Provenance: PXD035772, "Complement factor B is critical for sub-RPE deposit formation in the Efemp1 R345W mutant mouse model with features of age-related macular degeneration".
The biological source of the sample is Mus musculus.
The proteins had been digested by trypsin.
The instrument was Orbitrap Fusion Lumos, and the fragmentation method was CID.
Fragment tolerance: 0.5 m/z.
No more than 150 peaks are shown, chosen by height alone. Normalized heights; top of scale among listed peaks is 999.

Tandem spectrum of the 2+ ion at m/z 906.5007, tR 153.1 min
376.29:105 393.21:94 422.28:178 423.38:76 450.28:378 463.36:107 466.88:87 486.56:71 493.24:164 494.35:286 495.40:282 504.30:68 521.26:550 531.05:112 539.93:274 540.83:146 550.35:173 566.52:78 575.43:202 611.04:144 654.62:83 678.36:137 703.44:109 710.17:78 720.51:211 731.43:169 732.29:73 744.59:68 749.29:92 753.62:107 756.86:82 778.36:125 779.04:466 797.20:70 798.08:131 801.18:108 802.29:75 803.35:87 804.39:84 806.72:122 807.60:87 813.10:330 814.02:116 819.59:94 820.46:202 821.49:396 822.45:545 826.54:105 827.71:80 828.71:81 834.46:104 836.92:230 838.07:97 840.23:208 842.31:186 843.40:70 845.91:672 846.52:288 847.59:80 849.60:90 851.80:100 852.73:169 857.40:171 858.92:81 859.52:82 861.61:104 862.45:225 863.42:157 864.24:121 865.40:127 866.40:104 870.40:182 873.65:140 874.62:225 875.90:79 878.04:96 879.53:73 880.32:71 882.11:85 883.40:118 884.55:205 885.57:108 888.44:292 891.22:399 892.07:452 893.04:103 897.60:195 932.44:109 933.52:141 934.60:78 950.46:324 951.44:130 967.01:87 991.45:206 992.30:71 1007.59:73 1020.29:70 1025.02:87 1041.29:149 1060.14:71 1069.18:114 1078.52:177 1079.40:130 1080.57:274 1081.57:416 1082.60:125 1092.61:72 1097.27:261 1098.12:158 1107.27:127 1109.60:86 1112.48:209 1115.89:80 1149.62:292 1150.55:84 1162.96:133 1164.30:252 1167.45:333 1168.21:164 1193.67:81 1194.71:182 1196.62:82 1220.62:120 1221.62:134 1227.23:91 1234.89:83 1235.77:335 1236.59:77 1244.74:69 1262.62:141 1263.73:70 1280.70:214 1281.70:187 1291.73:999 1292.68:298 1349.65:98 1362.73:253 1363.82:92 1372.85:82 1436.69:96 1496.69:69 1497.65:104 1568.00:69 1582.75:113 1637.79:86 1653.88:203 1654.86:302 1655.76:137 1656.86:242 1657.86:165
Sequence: (tmt)-GYAPLMETGLSSK(tmt) (confidence 0.99)
Modified residues: a TMT 6/10/11-plex tag on the N-terminus and a TMT 6/10/11-plex tag on K13
Monoisotopic mass: 1810.9905 Da
Mass error: -2.0 ppm
Intensity explained: 30%
Bonds covered: 11 of 12
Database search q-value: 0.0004
Species: Mus musculus
Residues the ladder does not order: G1-Y2
Interpreted peaks: 1291.73: y10+ | 521.26: b3+ | 1081.57: y8+ | 821.49: y6+ | 450.28: b2+ | 950.46: y7+ | 1292.68: y10+ isotope | 1149.62: b9+ | 1362.73: y11+ | 862.45: b6+ | 720.51: y5+ | 991.45: b7+ | 897.60: prec-H2O++ | 1194.71: y9+ | 422.28: a2+ | 550.35: y3+ | 731.43: b5+ | 493.24: a3+ | 863.42: b6+ isotope | 1262.62: b10+ | 933.52: y7-NH3+ | 951.44: y7+ isotope | 1082.60: y8+ isotope | 703.44: a5+ or y5-NH3+ | 463.36: y2+ | 376.29: y1+ | 1349.65: b11+ | 1436.69: b12+ | 1363.82: y11+ isotope | 1150.55: b9+ isotope | 934.60: y7-NH3+ isotope | 732.29: b5+ isotope | 1092.61: b8+ | 992.30: b7+ isotope | 1263.73: b10+ isotope | 1244.74: b10-H2O+ | 504.30: b3-NH3+